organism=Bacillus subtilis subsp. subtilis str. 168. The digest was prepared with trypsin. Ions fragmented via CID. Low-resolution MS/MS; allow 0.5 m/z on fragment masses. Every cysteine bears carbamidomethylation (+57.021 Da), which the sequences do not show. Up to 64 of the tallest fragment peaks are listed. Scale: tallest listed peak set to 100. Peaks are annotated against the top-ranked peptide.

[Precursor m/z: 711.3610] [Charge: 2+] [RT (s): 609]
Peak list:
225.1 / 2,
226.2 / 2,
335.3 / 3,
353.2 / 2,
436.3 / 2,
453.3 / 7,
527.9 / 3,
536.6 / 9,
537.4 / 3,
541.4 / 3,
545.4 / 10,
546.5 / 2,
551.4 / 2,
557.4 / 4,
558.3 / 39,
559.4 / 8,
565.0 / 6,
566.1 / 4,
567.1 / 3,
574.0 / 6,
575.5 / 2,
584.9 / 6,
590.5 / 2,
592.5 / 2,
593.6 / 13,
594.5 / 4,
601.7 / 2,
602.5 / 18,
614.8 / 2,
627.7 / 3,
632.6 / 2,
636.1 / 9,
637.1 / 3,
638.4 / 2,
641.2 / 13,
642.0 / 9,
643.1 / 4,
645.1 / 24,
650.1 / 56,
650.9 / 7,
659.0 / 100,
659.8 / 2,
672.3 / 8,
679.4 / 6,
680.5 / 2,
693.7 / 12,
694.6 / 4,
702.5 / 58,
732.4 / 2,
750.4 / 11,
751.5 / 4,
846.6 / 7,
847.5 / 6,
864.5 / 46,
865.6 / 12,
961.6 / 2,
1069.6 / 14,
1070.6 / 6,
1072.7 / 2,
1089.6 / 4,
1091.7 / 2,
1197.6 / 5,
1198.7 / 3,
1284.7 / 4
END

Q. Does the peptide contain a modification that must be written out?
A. No reportable modification.

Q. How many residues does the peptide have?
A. The peptide is 14 residues long.

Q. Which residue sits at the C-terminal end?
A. That is serine (S).

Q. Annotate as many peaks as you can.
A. 558.3 y6, 672.3 y7 +N, 1069.6 y11, 1197.6 y12 +K, 1284.7 y13 +S, 225.1 b2 +HS, 353.2 b3 +K, 551.4 b5 +PT, 679.4 b6 +Q, 750.4 b7 +A, 864.5 b8 +N, 961.6 b9 +P, 1089.6 b10 +Q, 545.4 b10^2, 602.5 b12^2 +GG, 659.0 b13^2 +I, 541.4 y6-NH3, 335.3 b3-H2O, 732.4 b7-H2O, 846.6 b8-H2O, 702.5 prec-H2O^2, 559.4 y6 13C, 680.5 b6 13C, 751.5 b7 13C, 865.6 b8 13C, 1070.6 y11 13C, 1198.7 y12 13C

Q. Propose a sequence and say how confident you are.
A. HSKPTQANPQGGIS
Reliability: near certain, 99%
Alternative assignments: none

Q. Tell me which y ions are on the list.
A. y6, y7, y11, y12 and y13.

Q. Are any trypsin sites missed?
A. No missed cleavages.

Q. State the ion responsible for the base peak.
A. m/z 659.0 corresponds to b13^2, i.e. the first 13 residues (HSKPTQANPQGGI), charge 2+.